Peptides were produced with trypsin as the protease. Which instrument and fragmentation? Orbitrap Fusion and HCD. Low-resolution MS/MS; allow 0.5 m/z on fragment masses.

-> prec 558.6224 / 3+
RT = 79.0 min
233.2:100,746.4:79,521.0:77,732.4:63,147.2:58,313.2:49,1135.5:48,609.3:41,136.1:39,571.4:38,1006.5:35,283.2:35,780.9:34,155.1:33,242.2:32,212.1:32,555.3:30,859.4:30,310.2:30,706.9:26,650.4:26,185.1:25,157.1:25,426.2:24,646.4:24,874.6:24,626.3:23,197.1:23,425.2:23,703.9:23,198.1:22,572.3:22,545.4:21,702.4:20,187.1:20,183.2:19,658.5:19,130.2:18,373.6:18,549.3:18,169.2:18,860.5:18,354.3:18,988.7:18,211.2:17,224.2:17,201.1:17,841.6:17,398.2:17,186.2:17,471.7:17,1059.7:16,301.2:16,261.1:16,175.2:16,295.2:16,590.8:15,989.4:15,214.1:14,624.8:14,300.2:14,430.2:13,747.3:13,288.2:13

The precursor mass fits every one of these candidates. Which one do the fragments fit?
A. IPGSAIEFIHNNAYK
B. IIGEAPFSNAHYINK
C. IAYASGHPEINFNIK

A. The counts of b and y ions that match are 16 for A, 9 for B and 8 for C.

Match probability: 99%
Annotation: 147.2 -> y1; 310.2 -> y2; 609.3 -> y5; 746.4 -> y6; 859.4 -> y7; 430.2 -> y7 2+; 1006.5 -> y8; 1135.5 -> y9; 624.8 -> y10 2+; 703.9 -> y12 2+; 732.4 -> y13 2+; 780.9 -> y14 2+; 521.0 -> y14 3+; 211.2 -> b2; 426.2 -> b5; 183.2 -> a2; 398.2 -> a5; 136.1 -> Y immonium; 747.3 -> y6 isotope; 860.5 -> y7 isotope